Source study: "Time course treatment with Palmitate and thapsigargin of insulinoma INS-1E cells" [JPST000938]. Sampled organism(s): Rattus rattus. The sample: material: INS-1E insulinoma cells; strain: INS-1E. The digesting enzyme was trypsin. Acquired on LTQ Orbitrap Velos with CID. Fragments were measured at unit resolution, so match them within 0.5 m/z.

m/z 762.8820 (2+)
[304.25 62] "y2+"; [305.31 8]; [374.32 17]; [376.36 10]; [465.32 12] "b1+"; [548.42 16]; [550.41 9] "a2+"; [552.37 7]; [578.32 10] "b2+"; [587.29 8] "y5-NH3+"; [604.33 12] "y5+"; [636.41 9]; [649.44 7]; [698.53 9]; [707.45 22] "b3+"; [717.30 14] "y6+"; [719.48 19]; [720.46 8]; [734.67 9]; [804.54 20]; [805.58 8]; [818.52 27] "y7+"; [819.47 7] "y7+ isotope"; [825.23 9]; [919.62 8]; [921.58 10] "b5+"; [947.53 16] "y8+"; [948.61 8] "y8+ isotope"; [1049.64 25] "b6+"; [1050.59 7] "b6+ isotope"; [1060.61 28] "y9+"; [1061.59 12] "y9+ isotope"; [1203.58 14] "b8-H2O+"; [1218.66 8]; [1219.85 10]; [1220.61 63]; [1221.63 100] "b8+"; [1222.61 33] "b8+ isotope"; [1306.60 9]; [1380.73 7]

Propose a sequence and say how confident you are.
[iTRAQ8plex]-C[Carbamidomethyl]LETLQGDER
Assignment confidence: 0.99

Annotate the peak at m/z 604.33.
At m/z 604.33 the ion is y5+, which denotes the last 5 residues (QGDER), charge 1+.

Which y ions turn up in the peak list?
y2, y5, y6, y7, y8 and y9.

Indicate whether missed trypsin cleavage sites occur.
No site was missed.

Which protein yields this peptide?
Chromogranin-A (Chga, P10354, Rattus norvegicus), residues 56 to 65.